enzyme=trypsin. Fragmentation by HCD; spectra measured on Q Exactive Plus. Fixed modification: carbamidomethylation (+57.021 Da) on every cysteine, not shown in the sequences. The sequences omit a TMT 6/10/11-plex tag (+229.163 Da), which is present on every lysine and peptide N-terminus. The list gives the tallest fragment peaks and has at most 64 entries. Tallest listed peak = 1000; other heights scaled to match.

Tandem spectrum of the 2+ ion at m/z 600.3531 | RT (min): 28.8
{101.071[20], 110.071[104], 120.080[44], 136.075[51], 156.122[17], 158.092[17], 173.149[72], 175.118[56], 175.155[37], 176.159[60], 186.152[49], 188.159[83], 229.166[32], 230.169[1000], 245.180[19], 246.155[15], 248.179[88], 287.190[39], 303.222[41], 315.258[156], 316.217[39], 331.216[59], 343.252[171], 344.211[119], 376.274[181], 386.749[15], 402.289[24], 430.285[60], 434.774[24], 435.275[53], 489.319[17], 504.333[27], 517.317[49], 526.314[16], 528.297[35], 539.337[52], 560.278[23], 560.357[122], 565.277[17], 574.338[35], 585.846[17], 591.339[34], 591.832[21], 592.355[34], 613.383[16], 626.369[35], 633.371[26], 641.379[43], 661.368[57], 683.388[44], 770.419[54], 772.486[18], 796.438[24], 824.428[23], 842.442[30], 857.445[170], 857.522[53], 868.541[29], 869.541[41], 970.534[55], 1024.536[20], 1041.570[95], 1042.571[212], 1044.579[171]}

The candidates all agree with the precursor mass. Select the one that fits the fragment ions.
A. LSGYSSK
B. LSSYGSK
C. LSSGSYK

C fits best.

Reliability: 0.99
Fragment matches:
136.08 → imm. Y
230.17 → tag ion
315.26 → a1
343.25 → b1
376.27 → y1
402.29 → a2
430.29 → b2
489.32 → a3
517.32 → b3
539.34 → y2
574.34 → b4
591.34 → precursor-H2O++
591.83 → precursor-NH3++
626.37 → y3
633.37 → a5
661.37 → b5
683.39 → y4
770.42 → y5
796.44 → a6
824.43 → b6
857.45 → y6